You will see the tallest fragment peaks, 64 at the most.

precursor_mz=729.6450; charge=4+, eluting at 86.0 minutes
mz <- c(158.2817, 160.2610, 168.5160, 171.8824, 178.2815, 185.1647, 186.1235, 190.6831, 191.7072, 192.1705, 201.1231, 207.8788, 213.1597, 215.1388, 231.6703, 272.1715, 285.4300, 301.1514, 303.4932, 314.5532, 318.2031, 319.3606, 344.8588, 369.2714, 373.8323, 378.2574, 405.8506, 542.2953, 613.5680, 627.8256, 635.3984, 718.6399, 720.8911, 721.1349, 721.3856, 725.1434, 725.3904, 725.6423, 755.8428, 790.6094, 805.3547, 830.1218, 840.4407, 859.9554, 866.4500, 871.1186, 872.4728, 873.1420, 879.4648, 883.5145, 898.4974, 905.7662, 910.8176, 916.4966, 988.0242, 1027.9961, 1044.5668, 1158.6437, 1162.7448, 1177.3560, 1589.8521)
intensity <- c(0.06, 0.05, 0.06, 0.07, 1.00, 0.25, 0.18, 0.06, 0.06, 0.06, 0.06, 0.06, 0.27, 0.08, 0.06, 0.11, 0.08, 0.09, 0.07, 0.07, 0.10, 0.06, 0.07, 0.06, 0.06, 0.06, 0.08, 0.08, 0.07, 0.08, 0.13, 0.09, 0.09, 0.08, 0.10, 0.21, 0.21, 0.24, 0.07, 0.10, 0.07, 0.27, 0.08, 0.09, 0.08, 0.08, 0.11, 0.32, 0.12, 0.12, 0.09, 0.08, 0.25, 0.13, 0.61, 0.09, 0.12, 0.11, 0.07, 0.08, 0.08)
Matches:
#1 GKDGALAEIRNESIGFVFQTFHLLPR (confidence 0.90)
Formula: C133H207N37O37
Theoretical neutral mass: 2914.5454 Da
Precursor error: +1.9 ppm
Share of listed intensity explained: 27%
Cleavages seen: 8 of 25
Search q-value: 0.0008
Source protein: Uncharacterized ABC transporter ATP-binding protein YvrO (yvrO, O34979)
Position in protein: 72-97
Precursor neutral mass: 2914.551 Da
Order not fixed by the main ion series: G1-K2, G4-L6, A7-E12, S13-V17, F18-Q19, T20-F21, H22-L24, P25-R26
Peak labels: 910.8176 is y24^3+; 725.6423 is precursor-H2O^4+ iso2; 725.1434 is precursor-H2O^4+; 725.3904 is precursor-H2O^4+ iso1; 186.1235 is b2; 635.3984 is y5; 883.5145 is y7; 879.4648 is b17^2+; 272.1715 is y2; 1158.6437 is y9; 872.4728 is y23^3+; 318.2031 is y5^2+; 301.1514 is b3; 542.2953 is b6; 627.8256 is b12^2+

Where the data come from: The origin of the sample is Bacillus subtilis subsp. subtilis str. 168. The sample: strain: 168; material: cells, soluble proteome; treatment: in-cell crosslinking with DSSO; extract: crosslinked peptides enriched by cation exchange and size exclusion chromatography. The proteins underwent trypsin digestion. The data come from Orbitrap Fusion Lumos.